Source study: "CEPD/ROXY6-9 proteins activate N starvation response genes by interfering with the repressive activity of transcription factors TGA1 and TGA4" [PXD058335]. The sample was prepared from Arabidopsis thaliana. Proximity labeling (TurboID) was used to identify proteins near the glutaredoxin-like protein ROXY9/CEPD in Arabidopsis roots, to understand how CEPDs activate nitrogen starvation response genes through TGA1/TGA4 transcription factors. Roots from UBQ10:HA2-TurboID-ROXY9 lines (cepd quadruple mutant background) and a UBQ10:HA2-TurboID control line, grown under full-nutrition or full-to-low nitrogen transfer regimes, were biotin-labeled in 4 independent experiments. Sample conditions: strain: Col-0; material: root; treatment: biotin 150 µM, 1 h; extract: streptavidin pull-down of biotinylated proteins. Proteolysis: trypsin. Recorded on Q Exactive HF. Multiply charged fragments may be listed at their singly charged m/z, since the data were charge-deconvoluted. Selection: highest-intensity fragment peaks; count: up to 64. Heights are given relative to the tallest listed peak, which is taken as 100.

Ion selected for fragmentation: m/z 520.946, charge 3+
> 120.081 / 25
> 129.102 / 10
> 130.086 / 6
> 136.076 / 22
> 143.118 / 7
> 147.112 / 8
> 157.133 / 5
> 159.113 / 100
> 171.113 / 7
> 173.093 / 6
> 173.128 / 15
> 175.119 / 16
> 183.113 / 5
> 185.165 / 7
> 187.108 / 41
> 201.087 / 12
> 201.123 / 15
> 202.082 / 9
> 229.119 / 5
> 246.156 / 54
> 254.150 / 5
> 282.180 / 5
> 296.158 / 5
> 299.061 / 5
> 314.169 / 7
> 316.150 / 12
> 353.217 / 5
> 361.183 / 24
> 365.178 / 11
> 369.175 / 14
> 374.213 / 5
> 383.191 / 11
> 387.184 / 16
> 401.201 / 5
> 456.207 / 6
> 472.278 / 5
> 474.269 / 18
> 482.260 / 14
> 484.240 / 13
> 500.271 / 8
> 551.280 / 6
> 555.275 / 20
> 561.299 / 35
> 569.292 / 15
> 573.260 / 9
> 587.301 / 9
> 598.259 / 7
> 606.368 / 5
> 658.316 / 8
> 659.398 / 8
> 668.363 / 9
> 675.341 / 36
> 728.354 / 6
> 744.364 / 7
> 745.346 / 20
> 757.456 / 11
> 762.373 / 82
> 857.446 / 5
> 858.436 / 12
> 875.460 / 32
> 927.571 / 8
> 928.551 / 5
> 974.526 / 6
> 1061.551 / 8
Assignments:
y1 +R: 175.119
y2 +A: 246.156
y3 +D: 361.183
y4 +I: 474.269
y5 +S: 561.299
y6 +N: 675.341
y7 +S: 762.373
y8 +L: 875.460
y9 +V: 974.526
y10 +S: 1061.551
b2 +SV: 187.108
b3 +E: 316.150
b4 +A: 387.184
b5 +L: 500.271
b6 +S: 587.301
y6-NH3: 658.316
y7-H2O: 744.364
y7-NH3: 745.346
y8-H2O: 857.446
y8-NH3: 858.436
b4-H2O: 369.175
b5-H2O: 482.260
b6-H2O: 569.292
b7-H2O: 668.363
a2: 159.113
a5: 472.278
internal EA-CO: 173.093
internal LS-CO: 173.128
internal LS-H2O: 183.113
internal EA: 201.087
internal LS: 201.123
internal SN: 202.082
internal VE: 229.119
internal EAL-H2O: 296.158
internal EAL: 314.169
internal EALS: 401.201
Putative peptide: SVEALSVLSNSIDAR
Certainty: high
Elemental formula: C65H113N19O25
Calculated mass: 1559.8155 Da
Explained intensity: 74%
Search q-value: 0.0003